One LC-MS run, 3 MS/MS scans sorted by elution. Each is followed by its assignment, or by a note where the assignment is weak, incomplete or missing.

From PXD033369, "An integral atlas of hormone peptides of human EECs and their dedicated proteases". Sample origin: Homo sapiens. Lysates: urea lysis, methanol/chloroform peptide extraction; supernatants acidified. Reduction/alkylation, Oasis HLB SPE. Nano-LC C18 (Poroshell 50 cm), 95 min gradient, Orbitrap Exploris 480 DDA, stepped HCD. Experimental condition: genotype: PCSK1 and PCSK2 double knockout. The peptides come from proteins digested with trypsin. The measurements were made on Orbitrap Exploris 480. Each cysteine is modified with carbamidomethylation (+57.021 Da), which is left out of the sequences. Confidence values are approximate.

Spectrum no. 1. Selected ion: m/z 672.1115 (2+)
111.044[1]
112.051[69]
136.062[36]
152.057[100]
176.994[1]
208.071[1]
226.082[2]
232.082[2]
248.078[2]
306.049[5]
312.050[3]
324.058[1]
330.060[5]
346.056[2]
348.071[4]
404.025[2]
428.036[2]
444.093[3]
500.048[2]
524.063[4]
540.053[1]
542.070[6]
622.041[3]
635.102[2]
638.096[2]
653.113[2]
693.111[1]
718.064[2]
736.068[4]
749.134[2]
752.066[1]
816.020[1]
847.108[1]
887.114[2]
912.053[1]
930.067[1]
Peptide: unidentified

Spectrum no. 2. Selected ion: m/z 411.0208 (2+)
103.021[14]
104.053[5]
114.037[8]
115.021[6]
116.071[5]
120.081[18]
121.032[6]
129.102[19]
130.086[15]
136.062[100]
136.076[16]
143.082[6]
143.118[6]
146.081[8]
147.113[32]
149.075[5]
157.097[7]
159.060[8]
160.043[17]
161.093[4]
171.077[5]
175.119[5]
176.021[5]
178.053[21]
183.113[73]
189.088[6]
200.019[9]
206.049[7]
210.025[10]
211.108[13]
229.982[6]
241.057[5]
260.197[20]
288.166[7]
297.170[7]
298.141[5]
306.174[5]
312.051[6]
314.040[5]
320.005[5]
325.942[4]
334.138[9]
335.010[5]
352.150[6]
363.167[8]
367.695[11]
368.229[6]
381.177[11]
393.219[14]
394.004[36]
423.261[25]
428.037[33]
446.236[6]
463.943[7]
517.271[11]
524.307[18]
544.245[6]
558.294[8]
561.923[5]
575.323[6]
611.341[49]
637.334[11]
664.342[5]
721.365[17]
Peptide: unknown

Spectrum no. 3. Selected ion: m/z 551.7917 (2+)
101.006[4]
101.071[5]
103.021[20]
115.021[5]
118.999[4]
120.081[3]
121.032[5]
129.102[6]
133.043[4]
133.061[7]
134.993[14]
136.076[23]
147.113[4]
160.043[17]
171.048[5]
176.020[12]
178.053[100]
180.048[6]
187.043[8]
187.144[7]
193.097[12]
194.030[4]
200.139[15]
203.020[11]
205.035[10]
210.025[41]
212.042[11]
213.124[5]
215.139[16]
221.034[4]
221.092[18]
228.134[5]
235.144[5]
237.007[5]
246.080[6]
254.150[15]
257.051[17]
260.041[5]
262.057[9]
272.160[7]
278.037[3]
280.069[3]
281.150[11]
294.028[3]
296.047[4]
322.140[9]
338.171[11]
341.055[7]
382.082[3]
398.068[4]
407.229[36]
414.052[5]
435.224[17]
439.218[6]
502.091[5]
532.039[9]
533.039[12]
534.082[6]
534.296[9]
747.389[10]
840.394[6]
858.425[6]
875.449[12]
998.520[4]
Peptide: NLQSEVEGVK
ID confidence: 45%
Not ruled out: something unlisted (confidence 55%)
Fragment matches: [(147.113, "y1"), (747.389, "y7"), (875.449, "y8"), (228.134, "b2"), (129.102, "y1-H2O"), (858.425, "y8-NH3"), (200.139, "a2"), (101.071, "Imm-Q")]